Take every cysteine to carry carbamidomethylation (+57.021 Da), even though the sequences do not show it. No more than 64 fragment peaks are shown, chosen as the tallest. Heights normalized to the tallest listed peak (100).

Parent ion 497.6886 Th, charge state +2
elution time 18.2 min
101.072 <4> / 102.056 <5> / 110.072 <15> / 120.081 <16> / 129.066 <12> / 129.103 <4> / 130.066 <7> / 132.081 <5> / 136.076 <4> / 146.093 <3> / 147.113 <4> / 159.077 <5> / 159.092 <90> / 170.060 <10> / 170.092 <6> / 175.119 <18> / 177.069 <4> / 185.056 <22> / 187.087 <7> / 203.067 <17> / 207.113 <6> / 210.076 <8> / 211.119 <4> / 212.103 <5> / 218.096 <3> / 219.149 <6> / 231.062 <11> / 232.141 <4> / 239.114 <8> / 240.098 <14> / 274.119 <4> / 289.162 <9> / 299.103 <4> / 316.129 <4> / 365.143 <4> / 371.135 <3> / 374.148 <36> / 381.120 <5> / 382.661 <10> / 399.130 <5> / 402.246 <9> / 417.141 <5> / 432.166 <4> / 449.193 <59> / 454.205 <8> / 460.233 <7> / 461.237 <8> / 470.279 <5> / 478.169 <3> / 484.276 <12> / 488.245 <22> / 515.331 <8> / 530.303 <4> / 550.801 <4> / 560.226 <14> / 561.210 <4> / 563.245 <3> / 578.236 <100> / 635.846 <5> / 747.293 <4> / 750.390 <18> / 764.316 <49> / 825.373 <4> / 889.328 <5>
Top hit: DDWECNR, very strong
Modifications: only the fixed ones | Elemental formula: C39H55N13O16S | Calculated mass: 993.3610 Da | Precursor mass error: +1.6 ppm | Explained intensity: 57% | Neutral mass: 993.363 Da | Residues whose order the peaks leave open: none
Explained peaks:
  578.236 y4
  159.092 W immonium
  449.193 y3
  764.316 y5
  374.148 y5-NH3(2+)
  175.119 y1
  203.067 a2
  560.226 y4-H2O
  231.062 b2
  382.661 y5(2+)
  289.162 y2
  417.141 b3
  102.056 E immonium
  399.130 b3-H2O
  561.210 y4-NH3
  316.129 internal WE
  432.166 y3-NH3
  747.293 y5-NH3

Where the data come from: The specimen is from Homo sapiens. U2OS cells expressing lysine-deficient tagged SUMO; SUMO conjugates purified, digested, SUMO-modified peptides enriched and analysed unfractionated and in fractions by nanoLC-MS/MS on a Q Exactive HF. Sample conditions: strain: U2OS; material: cells; method: Q Exactive HF. Enzyme: trypsin. Fragmentation = HCD.